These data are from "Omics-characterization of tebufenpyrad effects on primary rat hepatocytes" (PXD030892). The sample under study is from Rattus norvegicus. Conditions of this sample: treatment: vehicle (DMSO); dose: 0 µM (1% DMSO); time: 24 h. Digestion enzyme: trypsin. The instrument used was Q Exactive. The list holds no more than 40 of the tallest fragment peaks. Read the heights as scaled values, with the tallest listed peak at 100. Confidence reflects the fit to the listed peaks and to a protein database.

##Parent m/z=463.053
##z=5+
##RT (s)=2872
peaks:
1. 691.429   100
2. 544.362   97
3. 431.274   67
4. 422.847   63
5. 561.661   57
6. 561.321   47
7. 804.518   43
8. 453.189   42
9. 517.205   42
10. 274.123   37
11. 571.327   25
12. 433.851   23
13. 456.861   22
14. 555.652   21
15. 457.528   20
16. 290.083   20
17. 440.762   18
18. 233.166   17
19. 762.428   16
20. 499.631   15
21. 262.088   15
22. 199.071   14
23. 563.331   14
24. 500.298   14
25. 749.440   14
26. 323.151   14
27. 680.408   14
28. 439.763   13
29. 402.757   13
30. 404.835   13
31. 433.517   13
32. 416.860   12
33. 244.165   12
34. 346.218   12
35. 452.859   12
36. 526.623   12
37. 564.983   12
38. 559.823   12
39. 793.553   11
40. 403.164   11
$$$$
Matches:
- LC[Carbamidomethyl]ENIANHLKDAQLFIQRK, 99%
Theoretical neutral mass: 2310.2267 Da | Matched intensity: 52% | Bonds covered: 11 of 18 | Source protein: Catalase (Cat, P04762) | Position in protein: 459-477 | Taxon: Rattus norvegicus | Observed mass: 2310.229 Da
Interpreted peaks:
262.088: internal C[Carbamidomethyl]E-CO
274.123: b2
290.083: internal C[Carbamidomethyl]E
346.218: y5^2
402.757: y6^2
403.164: b3
431.274: y3
499.631: y12^3
517.205: b4
544.362: y4
559.823: y9^2
561.321: y14^3
680.408: y11^2
691.429: y5
804.518: y6